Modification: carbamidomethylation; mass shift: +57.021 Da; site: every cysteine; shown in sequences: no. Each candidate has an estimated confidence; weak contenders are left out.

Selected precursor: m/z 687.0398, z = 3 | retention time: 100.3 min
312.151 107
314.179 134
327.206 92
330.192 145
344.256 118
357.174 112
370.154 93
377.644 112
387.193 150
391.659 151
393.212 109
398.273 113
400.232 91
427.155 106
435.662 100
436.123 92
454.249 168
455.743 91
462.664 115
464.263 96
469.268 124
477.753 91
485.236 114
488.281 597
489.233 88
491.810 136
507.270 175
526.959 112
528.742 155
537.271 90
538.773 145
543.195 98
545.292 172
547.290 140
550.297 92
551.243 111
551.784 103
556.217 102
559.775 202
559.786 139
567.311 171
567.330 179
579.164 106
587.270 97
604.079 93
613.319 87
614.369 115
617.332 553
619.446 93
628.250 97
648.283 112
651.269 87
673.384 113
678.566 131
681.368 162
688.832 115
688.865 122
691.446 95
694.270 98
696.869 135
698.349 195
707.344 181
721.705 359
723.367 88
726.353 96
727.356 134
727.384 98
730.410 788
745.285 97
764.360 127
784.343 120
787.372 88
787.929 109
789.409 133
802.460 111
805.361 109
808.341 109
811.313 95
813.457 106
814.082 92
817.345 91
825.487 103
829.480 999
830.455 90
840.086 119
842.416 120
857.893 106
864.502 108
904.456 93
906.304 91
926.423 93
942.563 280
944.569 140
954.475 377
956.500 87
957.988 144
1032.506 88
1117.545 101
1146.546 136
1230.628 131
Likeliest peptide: GPIWLCINYLVIEALER
Confidence: 99%
Mods: only the fixed ones
Theoretical neutral mass: 2058.0972 Da
Error: +0.2 ppm
Cleavages seen: 9 of 16
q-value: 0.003
Neutral mass: 2058.098 Da
Order not fixed by the main ion series: G1-W4, I7-N8, A14-R17
Matched peaks: 488.281 (y4); 617.332 (y5); 730.410 (y6); 829.480 (y7); 942.563 (y8); 454.249 (b4); 567.330 (b5); 727.356 (b6); 954.475 (b8); 1117.545 (b9); 1230.628 (b10); 681.368 (parent-NH3+++)

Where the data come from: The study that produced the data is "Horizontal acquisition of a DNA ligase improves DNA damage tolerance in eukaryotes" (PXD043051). The sample originates from Adineta vaga. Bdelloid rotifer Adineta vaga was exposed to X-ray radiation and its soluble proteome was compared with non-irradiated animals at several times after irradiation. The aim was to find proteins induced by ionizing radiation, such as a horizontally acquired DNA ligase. Sample conditions: material: whole animal soluble protein extract. The protease here was trypsin. Instrument for these spectra: timsTOF Pro.